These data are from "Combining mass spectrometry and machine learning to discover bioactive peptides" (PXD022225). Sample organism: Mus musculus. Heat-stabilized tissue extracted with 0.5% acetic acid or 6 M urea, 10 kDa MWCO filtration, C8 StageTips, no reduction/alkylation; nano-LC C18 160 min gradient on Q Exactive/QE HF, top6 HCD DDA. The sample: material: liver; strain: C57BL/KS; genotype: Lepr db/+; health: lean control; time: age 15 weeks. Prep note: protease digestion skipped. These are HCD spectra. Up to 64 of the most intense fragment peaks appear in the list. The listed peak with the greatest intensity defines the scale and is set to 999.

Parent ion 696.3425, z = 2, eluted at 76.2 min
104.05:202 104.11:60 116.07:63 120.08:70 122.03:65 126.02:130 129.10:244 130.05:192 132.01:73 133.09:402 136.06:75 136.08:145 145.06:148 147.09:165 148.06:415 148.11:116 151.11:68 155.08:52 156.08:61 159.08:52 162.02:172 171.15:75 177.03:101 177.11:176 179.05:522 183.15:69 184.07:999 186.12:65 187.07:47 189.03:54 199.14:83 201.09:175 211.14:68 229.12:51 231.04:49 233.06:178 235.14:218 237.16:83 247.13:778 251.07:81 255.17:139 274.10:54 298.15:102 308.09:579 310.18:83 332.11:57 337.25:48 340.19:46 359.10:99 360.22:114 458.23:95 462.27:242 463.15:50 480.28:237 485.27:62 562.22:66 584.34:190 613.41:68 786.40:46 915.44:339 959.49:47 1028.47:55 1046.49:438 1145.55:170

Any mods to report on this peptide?
No.

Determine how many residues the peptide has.
Residues: 13.

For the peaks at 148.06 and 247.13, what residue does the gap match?
A residue mass of 99.07, that of valine (V), matches the observed gap of 99.07.

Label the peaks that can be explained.
y1 +E = 148.06 | y2 +V = 247.13 | b2 +DA = 187.07 | b5 +GKL = 485.27 | b6 +V = 584.34 | b8 +SD = 786.40 | b9 +E = 915.44 | b9++ = 458.23 | b10 +M = 1046.49 | b11 +V = 1145.55 | y1-H2O = 130.05 | y2-H2O = 229.12 | b10-H2O = 1028.47 | a2 = 159.08 | int(SDE) = 332.11 | int(SDEM) = 463.15 | imm(M) = 104.05

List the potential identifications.
DAGKLVSDEMVVE
Assignment confidence: 99%

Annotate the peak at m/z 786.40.
The signal at m/z 786.40 is annotated b8: the first 8 residues (DAGKLVSD), charge 1+.

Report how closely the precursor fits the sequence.
m/z calculated: 696.3398. Resulting error: +3.9 ppm.

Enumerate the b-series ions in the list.
b2, b5, b6, b8, b9, b10 and b11.